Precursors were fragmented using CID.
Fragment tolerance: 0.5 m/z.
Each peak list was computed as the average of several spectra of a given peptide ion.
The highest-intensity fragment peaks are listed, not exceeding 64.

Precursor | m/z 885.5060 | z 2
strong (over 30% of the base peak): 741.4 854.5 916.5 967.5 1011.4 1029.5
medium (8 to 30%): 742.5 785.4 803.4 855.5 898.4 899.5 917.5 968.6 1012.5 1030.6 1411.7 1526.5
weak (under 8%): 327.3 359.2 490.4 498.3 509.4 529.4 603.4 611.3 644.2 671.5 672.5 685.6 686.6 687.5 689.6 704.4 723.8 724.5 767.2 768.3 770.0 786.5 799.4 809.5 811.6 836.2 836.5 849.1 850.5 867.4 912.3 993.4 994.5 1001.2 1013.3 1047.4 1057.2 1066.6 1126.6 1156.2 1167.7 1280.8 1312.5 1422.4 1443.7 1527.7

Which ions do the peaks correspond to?
359.2  y3 +DPK
741.4  y7
854.5  y8 +I
967.5  y9 +L
1066.6  y10 +V
1167.7  y11 +T
1280.8  y12 +L
1443.7  y13 +Y
603.4  b5
704.4  b6 +T
803.4  b7 +V
916.5  b8 +L
1029.5  b9 +I
1126.6  b10 +P
1411.7  b13 +DAV
836.5  y8-18
785.4  b7-18
898.4  b8-18
1011.4  b9-18
742.5  y7 13C
855.5  y8 13C
917.5  b8 13C
968.6  y9 13C
1012.5  b9-18 13C
1030.6  b9 13C

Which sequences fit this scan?
NVIYLTVLIPDAVDPK, 0.99